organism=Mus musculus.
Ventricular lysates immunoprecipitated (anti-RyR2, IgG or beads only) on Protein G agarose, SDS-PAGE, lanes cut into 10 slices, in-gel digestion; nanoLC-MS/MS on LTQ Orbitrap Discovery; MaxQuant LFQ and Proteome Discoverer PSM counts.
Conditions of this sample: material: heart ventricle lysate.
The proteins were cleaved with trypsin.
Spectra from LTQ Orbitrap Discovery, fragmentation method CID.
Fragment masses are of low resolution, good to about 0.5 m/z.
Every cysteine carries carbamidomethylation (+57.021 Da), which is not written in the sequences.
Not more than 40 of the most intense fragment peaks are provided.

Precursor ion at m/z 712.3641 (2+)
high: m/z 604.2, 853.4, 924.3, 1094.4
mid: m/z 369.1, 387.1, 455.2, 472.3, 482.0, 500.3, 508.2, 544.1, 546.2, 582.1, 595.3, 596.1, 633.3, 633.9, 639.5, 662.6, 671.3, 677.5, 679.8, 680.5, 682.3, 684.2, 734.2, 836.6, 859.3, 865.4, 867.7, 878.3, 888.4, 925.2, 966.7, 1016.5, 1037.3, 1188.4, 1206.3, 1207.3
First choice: SEIGIAM(+31.99)GSGTAVAK (confidence 0.90)
Elemental formula: C58H102N16O23S | Precursor error: +7.9 ppm | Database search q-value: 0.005 | Protein: Sarcoplasmic/endoplasmic reticulum calcium ATPase 2 (Atp2a2, O55143) | Protein positions: 713-727 | Species: Mus musculus | Order not shown by the fragments: S1-E2, G10-V13, A14-K15
Peak identities:
* 924.3 = y10
* 604.2 = y13^2+
* 1094.4 = y12
* 853.4 = y9
* 1206.3 = b13
* 878.3 = b9
* 734.2 = b7
* 1188.4 = b13-H2O
* 633.3 = y7
* 387.1 = b4
* 1207.3 = b13 iso1
* 482.0 = b5-H2O
* 1037.3 = y11
* 500.3 = b5
* 546.2 = y6
* 369.1 = b4-H2O
* 925.2 = y10 iso1